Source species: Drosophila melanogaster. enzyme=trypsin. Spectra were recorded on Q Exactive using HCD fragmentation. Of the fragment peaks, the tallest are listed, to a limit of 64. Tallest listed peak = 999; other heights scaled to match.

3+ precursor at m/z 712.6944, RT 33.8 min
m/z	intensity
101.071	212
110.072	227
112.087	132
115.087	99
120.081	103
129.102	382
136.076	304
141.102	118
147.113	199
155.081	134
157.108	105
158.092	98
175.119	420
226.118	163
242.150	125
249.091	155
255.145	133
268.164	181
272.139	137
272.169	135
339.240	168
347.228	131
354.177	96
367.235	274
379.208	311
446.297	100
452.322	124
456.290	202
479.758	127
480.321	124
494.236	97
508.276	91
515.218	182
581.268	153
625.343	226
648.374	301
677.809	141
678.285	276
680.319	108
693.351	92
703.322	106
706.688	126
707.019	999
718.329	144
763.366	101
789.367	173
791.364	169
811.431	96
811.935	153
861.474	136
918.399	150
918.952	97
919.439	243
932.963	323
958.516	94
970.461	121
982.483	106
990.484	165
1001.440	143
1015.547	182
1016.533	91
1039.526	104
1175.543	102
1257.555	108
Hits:
  RDGGEYIQGQGPPRPQQPR: 99%
Mods: none
Monoisotopic mass: 2135.0620 Da
Cleavages seen: 10 of 18
Protein: LD37574p (yps, Q95RE4)
Protein's organism: Drosophila melanogaster
Annotation:
ion	m/z
Imm-Q	101.071
Imm-R-NH3	112.087
Imm-Y	136.076
int. GP	155.081
y1-H2O	157.108
y1-NH3	158.092
y1	175.119
int. PQ	226.118
int. IQ	242.150
y2-NH3	255.145
b2	272.139
y2	272.169
int. PQQ	354.177
y8-NH3²⁺	479.758
y9-NH3²⁺	508.276
b5	515.218
b11²⁺	581.268
y5	625.343
b6	678.285
parent-H2O³⁺	706.688
parent-NH3³⁺	707.019
b7	791.364
y14²⁺	811.431
y14²⁺ M+1	811.935
y7-NH3	861.474
b8	919.439
b17²⁺	932.963
y8-NH3	958.516
y18²⁺	990.484
y9-NH3	1015.547